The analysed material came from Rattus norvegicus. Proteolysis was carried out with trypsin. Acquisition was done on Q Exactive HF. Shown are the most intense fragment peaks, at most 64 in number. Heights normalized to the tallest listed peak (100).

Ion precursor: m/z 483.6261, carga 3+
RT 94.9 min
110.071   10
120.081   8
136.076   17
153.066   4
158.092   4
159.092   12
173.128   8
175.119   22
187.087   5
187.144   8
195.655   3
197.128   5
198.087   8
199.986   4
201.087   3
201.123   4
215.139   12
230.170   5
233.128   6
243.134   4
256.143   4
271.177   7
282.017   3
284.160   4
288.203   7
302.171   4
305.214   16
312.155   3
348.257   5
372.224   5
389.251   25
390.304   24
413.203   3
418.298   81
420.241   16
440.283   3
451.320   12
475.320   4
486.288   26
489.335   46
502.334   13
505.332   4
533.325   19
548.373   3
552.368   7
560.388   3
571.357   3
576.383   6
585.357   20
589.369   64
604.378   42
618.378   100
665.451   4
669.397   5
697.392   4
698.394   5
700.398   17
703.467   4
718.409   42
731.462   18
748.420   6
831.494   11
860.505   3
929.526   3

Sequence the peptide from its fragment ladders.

Neutral precursor mass: 1447.856 Da, from m/z 483.6261 at charge 3+.

Beginning at water plus a proton (19.018), read the y ions from the C-terminus:
y1 175.119: +156.101 = R
y2 288.203: +113.084 = L/I
y3 389.251: +101.048 = T
y4 502.334: +113.083 = L/I
y5 589.369: +87.035 = S
y6 718.409: +129.040 = E
y7 831.494: +113.085 = L/I
Remainder from the last y ion to MH+: 617.37 = an unassigned stretch

b ladder, starting at 1.007 for a proton, read from the N-terminus:
b1 418.298: +417.291 = L/I with the terminal +304.21
b2 489.335: +71.037 = A
b3 618.378: +129.043 = E
b4 731.462: +113.084 = L/I
b5 860.505: +129.043 = E

Sequence matched: (+304.21)-IAELESLTLR (theoretical mass 1447.857 Da). These steps cannot tell L from I.

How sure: 0.99
Marked peaks: 158.092 -> y1-NH3, 173.128 -> internal SL-CO, 175.119 -> y1, 187.144 -> internal LT-CO, 197.128 -> internal LT-H2O, 201.087 -> internal AE, 201.123 -> internal SL, 215.139 -> internal LT, 243.134 -> internal EL, 271.177 -> y2-NH3, 284.160 -> internal SLT-H2O, 288.203 -> y2, 302.171 -> internal SLT, 305.214 -> whole tag, 372.224 -> y3-NH3, 389.251 -> y3, 390.304 -> a1, 418.298 -> b1, 489.335 -> b2, 502.334 -> y4, 571.357 -> y5-H2O, 589.369 -> y5, 618.378 -> b3, 700.398 -> y6-H2O, 703.467 -> a4, 718.409 -> y6, 731.462 -> b4, 831.494 -> y7, 860.505 -> b5, 929.526 -> b6-H2O